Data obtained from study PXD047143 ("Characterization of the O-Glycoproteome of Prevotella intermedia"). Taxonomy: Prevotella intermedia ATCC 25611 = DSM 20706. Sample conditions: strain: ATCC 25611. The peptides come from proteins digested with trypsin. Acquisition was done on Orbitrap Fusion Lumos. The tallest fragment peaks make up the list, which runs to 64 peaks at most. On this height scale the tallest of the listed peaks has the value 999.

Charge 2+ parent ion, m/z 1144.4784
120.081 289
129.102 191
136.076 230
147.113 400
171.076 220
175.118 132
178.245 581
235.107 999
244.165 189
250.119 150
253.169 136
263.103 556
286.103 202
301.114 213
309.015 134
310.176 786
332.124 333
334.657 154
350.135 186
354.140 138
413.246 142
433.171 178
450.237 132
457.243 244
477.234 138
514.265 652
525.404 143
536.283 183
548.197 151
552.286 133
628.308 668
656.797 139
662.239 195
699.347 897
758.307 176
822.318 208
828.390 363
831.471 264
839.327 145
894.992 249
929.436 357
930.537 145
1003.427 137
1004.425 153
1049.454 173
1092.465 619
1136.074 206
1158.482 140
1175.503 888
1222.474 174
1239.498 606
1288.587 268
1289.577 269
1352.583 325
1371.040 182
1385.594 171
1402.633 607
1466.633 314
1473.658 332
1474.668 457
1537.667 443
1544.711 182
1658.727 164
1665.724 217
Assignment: DFSTDGGAANIM(ox)M(diox)TEANGFYK, probability 90%
Modifications: oxidation on M12 and dioxidation on M13
Explained intensity: 72%
Backbone bonds with an ion: 16 of 20
Precursor neutral mass: 2286.942 Da
Stretches of unproven order: D1-F2, T4-G6, G7-A8
Peak labels:
ion	m/z
immonium F	120.08
y1-H2O	129.10
immonium Y	136.08
y1	147.11
a2	235.11
b2	263.10
internal DGGA	301.11
y2	310.18
b3-H2O	332.12
b3	350.14
b4-H2O	433.17
y3	457.24
y4	514.27
b5-H2O	548.20
y5	628.31
b7-H2O	662.24
y6	699.35
b9	822.32
y7	828.39
y8	929.44
y19-H2O++	1004.43
b11	1049.45
y9	1092.47
y10-CH4SO	1175.50
y10-NH3	1222.47
y10	1239.50
y11-CH4SO	1288.59
y11	1352.58
y12-CH4SO	1402.63
y12	1466.63
y13-CH4SO	1473.66
y13-CH4SO 13C	1474.67
y13	1537.67
y14-CH4SO	1544.71
y15	1665.72